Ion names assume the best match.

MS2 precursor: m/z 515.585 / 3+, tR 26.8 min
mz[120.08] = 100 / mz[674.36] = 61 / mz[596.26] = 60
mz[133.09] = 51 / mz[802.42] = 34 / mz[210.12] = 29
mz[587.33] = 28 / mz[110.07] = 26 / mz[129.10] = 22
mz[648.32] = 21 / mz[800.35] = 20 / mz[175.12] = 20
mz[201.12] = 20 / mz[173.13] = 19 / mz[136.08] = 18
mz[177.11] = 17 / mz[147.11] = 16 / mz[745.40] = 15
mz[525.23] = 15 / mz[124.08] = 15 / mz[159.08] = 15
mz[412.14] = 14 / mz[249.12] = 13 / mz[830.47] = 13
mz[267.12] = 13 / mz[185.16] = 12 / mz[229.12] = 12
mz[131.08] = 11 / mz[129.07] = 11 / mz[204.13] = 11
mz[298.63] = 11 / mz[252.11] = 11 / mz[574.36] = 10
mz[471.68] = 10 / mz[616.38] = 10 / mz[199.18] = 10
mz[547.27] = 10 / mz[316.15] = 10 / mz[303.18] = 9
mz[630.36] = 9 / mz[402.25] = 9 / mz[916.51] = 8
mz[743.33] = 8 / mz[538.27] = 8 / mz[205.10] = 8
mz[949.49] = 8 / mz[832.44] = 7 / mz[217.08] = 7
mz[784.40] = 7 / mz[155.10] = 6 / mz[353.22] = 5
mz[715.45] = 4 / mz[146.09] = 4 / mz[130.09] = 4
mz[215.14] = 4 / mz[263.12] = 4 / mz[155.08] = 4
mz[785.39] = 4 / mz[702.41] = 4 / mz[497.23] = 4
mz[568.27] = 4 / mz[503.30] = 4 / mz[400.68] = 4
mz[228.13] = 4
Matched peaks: 175.12 is y1, 303.18 is y2, 402.25 is y3, 587.33 is y5, 674.36 is y6, 745.40 is y7, 802.42 is y8, 949.49 is y9, 252.11 is b2, 412.14 is b3, 525.23 is b4, 263.12 is b4++, 596.26 is b5, 298.63 is b5++, 743.33 is b6, 800.35 is b7, 400.68 is b7++, 784.40 is y8-H2O, 785.39 is y8-NH3, 497.23 is a4, 568.27 is a5, 129.07 is int. GA, 131.08 is int. AS-CO, 159.08 is int. AS, 205.10 is int. FG, 228.13 is int. VQ, 110.07 is immonium H, 120.08 is immonium F
Likeliest peptide: HNC[Carbamidomethyl]LAFGASANVQR (confidence 99%)
PTMs: carbamidomethylation on C3
Formula: C64H101N23O20S
Protein: LysR family transcriptional regulator (H16_A2219, Q0K9K5)
Protein positions: 187-200
Species: Cupriavidus necator
Precursor neutral mass: 1543.733 Da
Order taken from the database: H1-N2, A10-N11

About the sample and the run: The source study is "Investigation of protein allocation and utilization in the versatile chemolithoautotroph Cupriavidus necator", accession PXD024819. Organism(s): Cupriavidus necator H16. Sample details: strain: H16 (DSM 428); genome: GCA_000009285.2; material: whole cells; setting: chemostat steady state; medium: minimal medium, ammonium limitation (fructose carbon source); dilution rate: 0.25 per hour. Digested with trypsin. Fragment spectra were generated by HCD and measured on Q Exactive HF.